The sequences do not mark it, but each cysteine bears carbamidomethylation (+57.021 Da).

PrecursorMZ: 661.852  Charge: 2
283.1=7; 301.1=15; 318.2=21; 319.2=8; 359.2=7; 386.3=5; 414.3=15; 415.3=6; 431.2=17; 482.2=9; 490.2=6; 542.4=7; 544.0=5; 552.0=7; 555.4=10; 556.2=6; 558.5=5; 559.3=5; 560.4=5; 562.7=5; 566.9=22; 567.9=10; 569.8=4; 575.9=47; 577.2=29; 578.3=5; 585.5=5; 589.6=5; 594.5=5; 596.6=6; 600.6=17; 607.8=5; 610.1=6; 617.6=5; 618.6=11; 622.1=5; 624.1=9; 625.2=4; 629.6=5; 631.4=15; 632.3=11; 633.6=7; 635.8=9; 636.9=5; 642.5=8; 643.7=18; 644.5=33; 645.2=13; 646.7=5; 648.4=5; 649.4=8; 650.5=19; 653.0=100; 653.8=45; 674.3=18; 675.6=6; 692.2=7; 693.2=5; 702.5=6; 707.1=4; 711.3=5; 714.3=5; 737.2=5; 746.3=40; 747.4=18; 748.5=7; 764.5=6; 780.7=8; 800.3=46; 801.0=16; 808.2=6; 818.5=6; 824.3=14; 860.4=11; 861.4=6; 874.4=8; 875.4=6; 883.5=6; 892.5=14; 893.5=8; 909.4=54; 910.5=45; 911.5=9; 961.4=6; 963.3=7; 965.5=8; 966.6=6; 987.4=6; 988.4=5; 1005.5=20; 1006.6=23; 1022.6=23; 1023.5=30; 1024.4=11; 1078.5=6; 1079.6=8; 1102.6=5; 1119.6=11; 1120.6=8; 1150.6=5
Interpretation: ATQLYDSLINGK (firm, 99%)
Calculated monoisotopic mass: 1321.6878 Da; Matched intensity: 37%; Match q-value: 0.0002; Measured neutral mass: 1321.689 Da; Residues whose order the peaks leave open: A1-T2, S7-L8, G11-K12
Fragment ions:
y3: 318.2
y4: 431.2
y6: 631.4
y7: 746.3
y8: 909.4
y9: 1022.6
y10: 1150.6
y10^2: 575.9
b3: 301.1
b4: 414.3
b9: 1005.5
b10: 1119.6
b3-18: 283.1
b5-18: 559.3
b6-18: 674.3
b8-18: 874.4
b9-18: 987.4
b10-17: 1102.6
a4: 386.3
precursor-18^2: 653.0
b4 M+1: 415.3
y7 M+1: 747.4
b10 M+1: 1120.6

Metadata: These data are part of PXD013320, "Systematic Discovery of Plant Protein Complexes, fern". The specimen is from Ceratopteris richardii. Sample details: run type: fraction series; material: frond extract; extract: native extract, size exclusion chromatography. Cleavage enzyme: trypsin. For these measurements the instrument was Orbitrap Fusion. Fragment tolerance: 0.5 m/z.